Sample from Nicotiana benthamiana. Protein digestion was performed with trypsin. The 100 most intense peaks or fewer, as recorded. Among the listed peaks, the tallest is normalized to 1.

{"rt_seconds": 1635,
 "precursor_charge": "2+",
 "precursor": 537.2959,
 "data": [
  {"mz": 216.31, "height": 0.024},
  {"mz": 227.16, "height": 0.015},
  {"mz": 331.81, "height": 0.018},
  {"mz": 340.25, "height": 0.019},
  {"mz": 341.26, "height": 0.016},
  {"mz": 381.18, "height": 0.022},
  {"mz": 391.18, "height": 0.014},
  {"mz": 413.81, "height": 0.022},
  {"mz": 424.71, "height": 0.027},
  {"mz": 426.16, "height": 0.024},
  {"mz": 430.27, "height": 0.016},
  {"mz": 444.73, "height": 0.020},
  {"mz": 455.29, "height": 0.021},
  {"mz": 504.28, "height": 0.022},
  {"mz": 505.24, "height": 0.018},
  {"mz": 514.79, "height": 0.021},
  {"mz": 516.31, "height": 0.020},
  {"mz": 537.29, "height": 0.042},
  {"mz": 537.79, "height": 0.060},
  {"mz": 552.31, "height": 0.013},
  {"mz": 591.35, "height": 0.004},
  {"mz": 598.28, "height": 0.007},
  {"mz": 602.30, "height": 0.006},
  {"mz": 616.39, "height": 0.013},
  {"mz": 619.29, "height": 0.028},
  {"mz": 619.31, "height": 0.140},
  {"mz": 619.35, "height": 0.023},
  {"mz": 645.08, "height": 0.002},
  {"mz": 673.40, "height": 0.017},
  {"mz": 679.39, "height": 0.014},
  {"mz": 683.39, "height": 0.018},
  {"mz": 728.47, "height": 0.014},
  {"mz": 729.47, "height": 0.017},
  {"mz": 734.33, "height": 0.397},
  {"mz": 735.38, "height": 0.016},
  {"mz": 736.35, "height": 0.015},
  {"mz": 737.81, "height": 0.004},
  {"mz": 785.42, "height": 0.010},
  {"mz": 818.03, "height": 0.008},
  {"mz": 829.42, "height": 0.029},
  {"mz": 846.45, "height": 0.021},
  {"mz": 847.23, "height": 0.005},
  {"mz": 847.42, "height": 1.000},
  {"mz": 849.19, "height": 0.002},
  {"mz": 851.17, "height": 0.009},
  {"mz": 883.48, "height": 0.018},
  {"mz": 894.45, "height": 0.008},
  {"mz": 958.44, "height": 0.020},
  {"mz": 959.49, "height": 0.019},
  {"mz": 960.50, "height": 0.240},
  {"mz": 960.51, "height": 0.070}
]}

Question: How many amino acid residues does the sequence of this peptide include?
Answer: Number of residues: 9.

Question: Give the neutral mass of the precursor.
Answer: Neutral mass = 2 × (m/z − 1.00728) = 1072.577 Da.

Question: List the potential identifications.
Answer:
  ILLDDLESR | 99%

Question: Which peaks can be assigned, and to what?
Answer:
  340.25 b3
  455.29 b4
  504.28 y4
  552.31 b5-18
  619.31 y5
  683.39 b6
  734.33 y6
  847.42 y7
  960.50 y8

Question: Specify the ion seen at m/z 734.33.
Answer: For m/z 734.33, the assignment is y6: the last 6 residues (DDLESR), charge 1+.

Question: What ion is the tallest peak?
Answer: You are looking at y7 at m/z 847.42, which corresponds to the last 7 residues (LDDLESR), charge 1+.